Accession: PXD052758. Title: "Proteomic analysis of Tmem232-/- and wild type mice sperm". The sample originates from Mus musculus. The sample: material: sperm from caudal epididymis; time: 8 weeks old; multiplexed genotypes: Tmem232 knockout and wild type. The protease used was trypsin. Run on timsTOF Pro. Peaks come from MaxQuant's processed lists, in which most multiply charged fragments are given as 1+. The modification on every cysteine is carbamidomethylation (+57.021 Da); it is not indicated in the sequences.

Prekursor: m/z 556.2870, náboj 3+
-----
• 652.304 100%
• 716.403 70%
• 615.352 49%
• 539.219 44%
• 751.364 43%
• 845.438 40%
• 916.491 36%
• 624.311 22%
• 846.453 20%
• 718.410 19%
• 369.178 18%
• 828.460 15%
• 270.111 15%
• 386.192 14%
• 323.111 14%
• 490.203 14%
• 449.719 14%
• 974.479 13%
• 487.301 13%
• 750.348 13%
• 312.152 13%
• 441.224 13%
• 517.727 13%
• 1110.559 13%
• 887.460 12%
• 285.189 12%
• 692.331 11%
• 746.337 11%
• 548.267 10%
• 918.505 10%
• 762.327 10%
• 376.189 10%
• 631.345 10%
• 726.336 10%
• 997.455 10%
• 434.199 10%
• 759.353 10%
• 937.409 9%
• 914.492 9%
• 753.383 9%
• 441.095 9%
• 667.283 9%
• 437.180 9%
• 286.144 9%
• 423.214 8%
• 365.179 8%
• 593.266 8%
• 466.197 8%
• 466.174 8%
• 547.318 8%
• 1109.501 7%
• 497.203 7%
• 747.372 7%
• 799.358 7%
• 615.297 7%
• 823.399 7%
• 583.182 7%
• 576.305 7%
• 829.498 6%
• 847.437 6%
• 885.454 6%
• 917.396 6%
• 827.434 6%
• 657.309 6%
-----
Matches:
1) HESGQLVAETGALAQR (very strong, 99%)
PTMs: none
Elemental formula: C69H115N23O25
Precursor mass error: -2.6 ppm
Bonds covered: 8 of 15
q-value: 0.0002
Protein: Tektin-4 (Tekt4, Q149S1)
Residues whose order the peaks leave open: H1-Q5, L13-R16
Peak identities:
| m/z | ion |
|---|---|
| 270.11 | b(5)++ |
| 376.19 | b(7)++ |
| 487.30 | y(4) |
| 539.22 | b(5) |
| 615.35 | y(6) |
| 624.31 | a(6) |
| 652.30 | b(6) |
| 716.40 | y(7) |
| 751.36 | b(7) |
| 827.43 | y(8)-H2O |
| 845.44 | y(8) |
| 916.49 | y(9) |
| 1109.50 | b(11) |